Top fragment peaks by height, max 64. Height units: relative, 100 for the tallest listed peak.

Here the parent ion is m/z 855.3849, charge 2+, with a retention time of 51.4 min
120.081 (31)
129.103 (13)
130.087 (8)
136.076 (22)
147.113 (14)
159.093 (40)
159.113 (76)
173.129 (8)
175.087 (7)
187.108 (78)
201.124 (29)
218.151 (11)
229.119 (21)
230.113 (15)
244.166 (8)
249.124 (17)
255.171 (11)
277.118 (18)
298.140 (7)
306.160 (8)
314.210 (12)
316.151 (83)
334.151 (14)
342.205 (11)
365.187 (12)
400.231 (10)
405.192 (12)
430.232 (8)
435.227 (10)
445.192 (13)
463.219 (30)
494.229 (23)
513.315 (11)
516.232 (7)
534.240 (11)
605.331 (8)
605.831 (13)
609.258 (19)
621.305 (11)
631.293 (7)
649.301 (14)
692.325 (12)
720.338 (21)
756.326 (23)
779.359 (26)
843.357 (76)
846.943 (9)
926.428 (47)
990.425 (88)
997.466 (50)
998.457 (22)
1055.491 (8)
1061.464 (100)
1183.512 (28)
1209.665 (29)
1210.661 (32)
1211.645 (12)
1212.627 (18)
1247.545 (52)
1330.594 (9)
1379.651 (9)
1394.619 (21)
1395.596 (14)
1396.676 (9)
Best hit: SVEFWAFSFDEM[Oxidation]AK (very high, 99%)
Modifications: oxidation on M12 | Mass error: +6.4 ppm | Intensity explained: 75% | Organism: Homo sapiens | Precursor neutral mass: 1708.755 Da | Order not fixed by the main ion series: S1-V2
Identified fragments:
y1 147.113
y2 218.151
y3 365.187
y4 494.229
y5 609.258
y6 756.326
y7 843.357
y8 990.425
y9 1061.464
y10 1247.545
y11 1394.619
b2 187.108
b3 316.151
b4 463.219
b5 649.301
b6 720.338
y1-H2O 129.103
y1-NH3 130.087
y2-NH3 201.124
y4-CH4SO 430.232
y6-CH4SO 692.325
y7-CH4SO 779.359
y8-CH4SO 926.428
y9-CH4SO 997.466
b3-H2O 298.140
b5-H2O 631.293
a2 159.113
a4 435.227
a5 621.305
VE internal 229.119
EF-CO internal 249.124
EF internal 277.118
FWA internal 405.192
EFWA internal 534.240
imm. F 120.081
imm. W 159.093

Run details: Organism of origin: Homo sapiens. Fragmentation by HCD.